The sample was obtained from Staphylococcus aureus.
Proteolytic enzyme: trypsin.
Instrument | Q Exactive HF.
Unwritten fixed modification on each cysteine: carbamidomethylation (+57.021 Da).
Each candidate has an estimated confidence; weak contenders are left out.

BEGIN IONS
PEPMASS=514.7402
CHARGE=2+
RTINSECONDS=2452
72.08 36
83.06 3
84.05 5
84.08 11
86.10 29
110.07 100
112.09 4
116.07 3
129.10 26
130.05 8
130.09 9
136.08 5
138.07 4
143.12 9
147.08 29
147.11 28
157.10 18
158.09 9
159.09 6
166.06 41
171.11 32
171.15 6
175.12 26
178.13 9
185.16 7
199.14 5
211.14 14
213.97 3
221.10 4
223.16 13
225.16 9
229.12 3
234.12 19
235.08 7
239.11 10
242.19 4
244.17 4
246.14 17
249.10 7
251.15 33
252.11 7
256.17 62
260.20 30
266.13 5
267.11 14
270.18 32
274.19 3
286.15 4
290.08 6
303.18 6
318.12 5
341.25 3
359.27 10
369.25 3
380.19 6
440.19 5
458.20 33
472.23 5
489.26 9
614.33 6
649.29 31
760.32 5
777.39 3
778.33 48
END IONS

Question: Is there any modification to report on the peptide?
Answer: No, there is none to report.

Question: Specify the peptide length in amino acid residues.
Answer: Number of residues: 8.

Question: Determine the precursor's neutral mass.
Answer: Multiplying (m/z − 1.00728) by 2 gives a neutral mass of 1027.466 Da.

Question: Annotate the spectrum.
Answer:
* 175.12 = y(1)+ +R
* 303.18 = y(3)+ +GA
* 489.26 = y(4)+ +W
* 649.29 = y(5)+ +C
* 778.33 = y(6)+ +E
* 458.20 = y(7)++ +H
* 251.15 = b(2)+ +IH
* 380.19 = b(3)+ +E
* 158.09 = y(1)-NH3+
* 286.15 = y(3)-NH3+
* 472.23 = y(4)-NH3+
* 760.32 = y(6)-H2O+
* 223.16 = a(2)+
* 84.05 = Imm-E-H2O
* 86.10 = Imm-L/I
* 110.07 = Imm-H
* 112.09 = Imm-R-NH3
* 159.09 = Imm-W

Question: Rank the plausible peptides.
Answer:
1) IHECWGAR (confidence 99%)

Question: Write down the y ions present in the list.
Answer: y1, y3, y4, y5, y6 and y7.